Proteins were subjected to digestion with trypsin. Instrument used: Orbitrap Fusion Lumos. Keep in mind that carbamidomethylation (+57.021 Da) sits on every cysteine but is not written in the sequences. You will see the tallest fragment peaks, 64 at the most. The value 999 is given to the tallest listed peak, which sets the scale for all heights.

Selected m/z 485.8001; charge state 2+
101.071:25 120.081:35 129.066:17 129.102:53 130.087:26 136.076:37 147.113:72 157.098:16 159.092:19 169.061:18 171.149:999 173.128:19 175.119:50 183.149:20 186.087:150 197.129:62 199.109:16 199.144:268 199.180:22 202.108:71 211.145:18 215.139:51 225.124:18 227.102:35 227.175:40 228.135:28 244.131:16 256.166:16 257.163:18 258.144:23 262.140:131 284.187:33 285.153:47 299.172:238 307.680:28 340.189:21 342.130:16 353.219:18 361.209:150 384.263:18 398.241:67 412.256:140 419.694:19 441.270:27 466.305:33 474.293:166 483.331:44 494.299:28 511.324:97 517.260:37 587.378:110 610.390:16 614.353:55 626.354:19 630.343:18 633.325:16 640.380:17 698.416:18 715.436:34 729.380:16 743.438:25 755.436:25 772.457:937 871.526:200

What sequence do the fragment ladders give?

Given a precursor m/z of 485.8001 and a charge of 2+, the neutral mass equals 969.586 Da.

The y-ion series, read from the C-terminus, with a start of 19.018 (water plus a proton):
y1 147.113: +128.095 = K
y2 262.140: +115.027 = D
y3 361.209: +99.069 = V
y4 474.293: +113.084 = L/I
y5 587.378: +113.085 = L/I
y6 715.436: +128.058 = Q
y7 772.457: +57.021 = G
y8 871.526: +99.069 = V
Delta (MH+ - last y): 99.07 = V

Take a proton (1.007) as the start and read the b series from the N-terminus:
b2 199.144: +198.137 = a mass that would fit V + V
b3 256.166: +57.022 = G
b? 610.390: +354.224 = unidentified residues
The whole peptide (MH+ - H2O) lies 342.19 above the last b ion, matching a gap that could be R + W

Calculated mass 969.586 Da; matched peptide VVGQILVDK. Telling L from I takes more than these masses.

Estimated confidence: 0.99
Peaks accounted for:
101.071	imm Q
129.102	y1-H2O
130.087	y1-NH3
147.113	y1
157.098	internal VG
171.149	a2
186.087	internal GQ
199.144	b2
199.180	internal IL-CO
227.175	internal IL
244.131	y2-H2O
256.166	b3
262.140	y2
299.172	internal GQI
361.209	y3
398.241	internal VGQI
412.256	internal GQIL
441.270	internal ILVD
474.293	y4
587.378	y5
610.390	b6
698.416	y6-NH3
715.436	y6
755.436	y7-NH3
772.457	y7
871.526	y8